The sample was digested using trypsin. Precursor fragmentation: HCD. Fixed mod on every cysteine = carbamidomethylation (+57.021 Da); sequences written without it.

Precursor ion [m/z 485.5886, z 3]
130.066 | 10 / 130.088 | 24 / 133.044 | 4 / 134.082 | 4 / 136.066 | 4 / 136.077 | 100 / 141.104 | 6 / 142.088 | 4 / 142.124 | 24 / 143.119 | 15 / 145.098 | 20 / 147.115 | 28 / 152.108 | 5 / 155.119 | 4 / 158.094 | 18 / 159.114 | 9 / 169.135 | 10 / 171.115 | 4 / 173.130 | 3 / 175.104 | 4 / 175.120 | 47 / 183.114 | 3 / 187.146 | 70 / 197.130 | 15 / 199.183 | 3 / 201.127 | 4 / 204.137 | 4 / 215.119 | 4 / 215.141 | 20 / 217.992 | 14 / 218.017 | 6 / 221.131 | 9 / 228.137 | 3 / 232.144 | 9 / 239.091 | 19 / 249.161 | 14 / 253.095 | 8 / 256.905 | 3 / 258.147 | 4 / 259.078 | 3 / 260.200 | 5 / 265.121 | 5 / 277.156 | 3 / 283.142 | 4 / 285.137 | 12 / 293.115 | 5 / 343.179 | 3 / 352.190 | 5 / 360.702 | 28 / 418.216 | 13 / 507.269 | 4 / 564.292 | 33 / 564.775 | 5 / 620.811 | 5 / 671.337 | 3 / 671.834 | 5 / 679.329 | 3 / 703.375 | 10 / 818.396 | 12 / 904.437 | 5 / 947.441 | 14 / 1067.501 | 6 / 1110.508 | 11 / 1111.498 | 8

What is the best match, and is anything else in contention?
ITLYEDRGFQGR
Chance of being right: 0.99

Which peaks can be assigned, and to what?
136.077 imm(Y); 158.094 y1-NH3; 175.120 y1; 187.146 a2; 197.130 b2-H2O; 215.119 y2-NH3; 215.141 b2; 232.144 y2; 249.161 internal LY-CO; 265.121 internal YE-CO; 277.156 internal LY; 293.115 internal YE; 343.179 y3-NH3; 352.190 y6-NH3^2+; 360.702 y6^2+; 418.216 y7^2+; 507.269 y4; 564.292 y5; 620.811 y10^2+; 671.337 y11^2+; 671.834 y11^2+ iso1; 703.375 y6-NH3; 818.396 y7-NH3; 947.441 y8-NH3; 1110.508 y9-NH3

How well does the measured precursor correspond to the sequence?
Theoretical m/z 485.5844; mass error +8.6 ppm.

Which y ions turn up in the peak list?
y1, y2, y4, y5, y6, y7, y10 and y11.

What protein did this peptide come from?
Gamma-crystallin D (CRYGD, P07320), residues 4 to 15.

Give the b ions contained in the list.
b2.